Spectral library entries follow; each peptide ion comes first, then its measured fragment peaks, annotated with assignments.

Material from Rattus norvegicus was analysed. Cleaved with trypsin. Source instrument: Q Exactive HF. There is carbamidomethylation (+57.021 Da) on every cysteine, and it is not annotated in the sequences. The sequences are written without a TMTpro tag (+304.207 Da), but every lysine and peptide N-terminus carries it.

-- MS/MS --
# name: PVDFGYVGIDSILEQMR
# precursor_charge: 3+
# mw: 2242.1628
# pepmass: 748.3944
110.071/4
120.081/13 imm F
136.076/18 imm Y
141.102/1
143.118/2
159.092/1
169.097/2
175.119/3 y1
183.149/1
211.144/2
230.170/3
233.180/2
305.215/5 whole tag
323.225/2
326.171/1
348.257/8
388.288/2
404.283/3
418.299/2
434.219/2 y3
434.256/1
451.320/14
501.336/2 b2
517.367/2
548.339/1
548.374/7
563.261/3 y4
564.404/2
580.363/3
616.362/8 b3
628.353/2
664.436/4
676.346/6 y5
677.415/5
694.410/1
727.423/2
730.442/3
763.431/4 b4
763.504/4
789.430/3 y6
798.459/4
820.453/26 b5
828.491/1
846.526/3
876.460/9 y7
891.564/2
911.543/3
951.513/2
955.521/4 a6
957.490/2
982.581/4
983.517/13 b6
991.488/10 y8
1082.587/3 b7
1104.571/2 y9
1139.606/5 b8
1152.685/3
1161.594/15 y10
1190.602/3
1215.631/2
1223.723/5
1260.663/3 y11
1433.860/2
1495.897/100
Chance of being right: 0.99

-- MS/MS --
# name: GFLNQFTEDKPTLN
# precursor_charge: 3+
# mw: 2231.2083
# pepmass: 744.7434
110.071/18
120.081/80 imm F
136.076/14
171.113/15 internal PT-CO
181.097/32 internal PT-H2O
187.144/6 internal TL-CO
199.108/22 internal PT
215.139/9 internal TL
228.134/7 y2-H2O
229.118/6 y2-NH3
230.170/14
233.180/10
243.109/11 internal NQ
246.145/23 y2
294.181/19 internal PTL-H2O
305.215/57 whole tag
312.191/8 internal PTL
323.225/13
348.257/7
362.237/16 b1
388.288/59
404.284/7
427.219/12 y4-NH3
440.283/6
444.246/61 y4
451.320/36
461.305/7
481.310/11 a2
509.305/100 b2
530.363/7 internal KP
548.337/18 internal DK
550.389/7
594.394/9 a3
622.389/84 b3
632.369/12
677.380/19 internal EDK
708.437/6 a4
736.432/78 b4
750.432/12
753.460/14
778.428/27 internal TEDK
836.496/13 a5
847.464/9 b5-NH3
859.522/6 y5-NH3
864.491/86 b5
876.547/11 y5
925.495/10
983.569/7 a6
991.576/9 y6
1011.559/21 b6
1095.583/6 b7-NH3
1112.609/11 b7
1120.618/6 y7
1221.667/10 y8
1295.686/6
1356.678/30 b9
1373.703/15
1488.896/18
1627.839/7
1632.855/10
1760.984/26 a10
1771.952/8 b10-NH3
1788.979/53 b10
2233.199/6
Chance of being right: 0.99